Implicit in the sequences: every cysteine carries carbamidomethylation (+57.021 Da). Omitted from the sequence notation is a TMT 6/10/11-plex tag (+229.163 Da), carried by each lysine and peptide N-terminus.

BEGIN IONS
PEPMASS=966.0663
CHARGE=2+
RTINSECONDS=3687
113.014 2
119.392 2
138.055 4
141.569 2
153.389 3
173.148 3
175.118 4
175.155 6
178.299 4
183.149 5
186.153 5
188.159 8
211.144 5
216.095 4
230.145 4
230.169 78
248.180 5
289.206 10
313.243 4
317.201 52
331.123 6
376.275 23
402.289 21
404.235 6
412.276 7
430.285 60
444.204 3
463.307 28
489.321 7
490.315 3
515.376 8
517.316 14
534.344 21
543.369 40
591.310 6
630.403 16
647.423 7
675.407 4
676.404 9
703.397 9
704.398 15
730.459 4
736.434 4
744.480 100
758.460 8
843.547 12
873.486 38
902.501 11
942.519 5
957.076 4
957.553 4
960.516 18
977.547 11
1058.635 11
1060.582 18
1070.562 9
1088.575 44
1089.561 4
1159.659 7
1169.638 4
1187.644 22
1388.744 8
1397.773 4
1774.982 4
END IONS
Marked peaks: y1 376.275, y2 463.307, y3 534.344, y4 647.423, y5 744.480, y6 843.547, y8 1058.635, y11 1388.744, b1 317.201, b2 430.285, b3 543.369, b4 630.403, b5 758.460, b6 873.486, b7 960.516, b8 1088.575, b9 1187.644, b11 1397.773, y3-NH3 517.316, b2-H2O 412.276, b8-H2O 1070.562, b9-H2O 1169.638, a1 289.206, a2 402.289, a3 515.376, a5 730.459, a8 1060.582, precursor-NH3++ 957.553, PL-CO internal 183.149, PL internal 211.144, SQ internal 216.095, SQD internal 331.123, ISQD internal 444.204, whole tag 230.169
Sequences that fit:
* SLISQDSQVPLASK [99%]
Molecular formula: C79[13C]8H149N19[15N]2O27
Monoisotopic mass: 1930.1141 Da
Error: +2.0 ppm
Backbone bonds with an ion: 13 of 13
Taxon: Mus musculus
Observed mass: 1930.118 Da
Order not shown by the fragments: none

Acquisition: Species in the dataset: Homo sapiens and Mus musculus. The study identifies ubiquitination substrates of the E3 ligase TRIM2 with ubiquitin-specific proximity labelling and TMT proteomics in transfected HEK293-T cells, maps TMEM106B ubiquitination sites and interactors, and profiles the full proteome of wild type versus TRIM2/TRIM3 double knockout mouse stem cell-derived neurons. Experimental condition: method: TMT isobaric labelling, high pH reversed-phase fractionation, nanoLC-MS/MS DDA; fraction: fraction 3. Cleaved with trypsin. Fragmented using HCD.